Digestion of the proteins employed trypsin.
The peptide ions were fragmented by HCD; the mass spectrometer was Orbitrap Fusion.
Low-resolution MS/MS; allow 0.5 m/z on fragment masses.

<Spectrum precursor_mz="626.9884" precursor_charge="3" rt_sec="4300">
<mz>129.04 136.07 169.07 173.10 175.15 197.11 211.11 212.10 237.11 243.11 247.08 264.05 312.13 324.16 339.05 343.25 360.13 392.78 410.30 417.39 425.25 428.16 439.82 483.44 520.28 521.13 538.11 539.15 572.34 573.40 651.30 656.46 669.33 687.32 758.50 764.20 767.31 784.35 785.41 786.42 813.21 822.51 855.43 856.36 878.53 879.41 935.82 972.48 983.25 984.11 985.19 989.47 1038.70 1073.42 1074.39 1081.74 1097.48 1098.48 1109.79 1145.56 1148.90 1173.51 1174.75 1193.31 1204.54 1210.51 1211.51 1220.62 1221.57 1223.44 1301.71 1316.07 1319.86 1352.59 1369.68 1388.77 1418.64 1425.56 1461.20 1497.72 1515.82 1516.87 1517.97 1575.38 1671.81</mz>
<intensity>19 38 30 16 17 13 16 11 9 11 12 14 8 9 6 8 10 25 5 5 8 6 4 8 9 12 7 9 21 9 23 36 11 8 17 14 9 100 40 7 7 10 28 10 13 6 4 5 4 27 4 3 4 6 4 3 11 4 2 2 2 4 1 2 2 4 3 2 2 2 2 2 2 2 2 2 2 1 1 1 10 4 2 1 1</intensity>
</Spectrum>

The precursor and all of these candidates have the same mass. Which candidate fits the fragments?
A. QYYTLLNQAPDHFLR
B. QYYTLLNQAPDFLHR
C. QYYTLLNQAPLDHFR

Choose B, QYYTLLNQAPDFLHR. Compare the matched b and y ions: 11 for A, 13 for B and 10 for C.

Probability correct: 0.99
Peak identities: 136.07 = Y immonium; 175.15 = y_1; 264.05 = a_2; 312.13 = y_2; 392.78 = y_6²⁺; 425.25 = y_3; 428.16 = y_7²⁺; 439.82 = b_7-H2O²⁺; 483.44 = y_8-H2O²⁺; 539.15 = b_4-NH3 or b_9-H2O²⁺; 572.34 = y_4; 573.40 = y_4 13C; 651.30 = b_5-H2O; 669.33 = b_5; 687.32 = y_5; 767.31 = y_6-NH3; 784.35 = y_6 or b_13²⁺; 855.43 = y_7; 856.36 = y_7 13C; 878.53 = b_7-H2O; 1097.48 = y_9; 1098.48 = y_9 13C; 1210.51 = y_10; 1211.51 = y_10 13C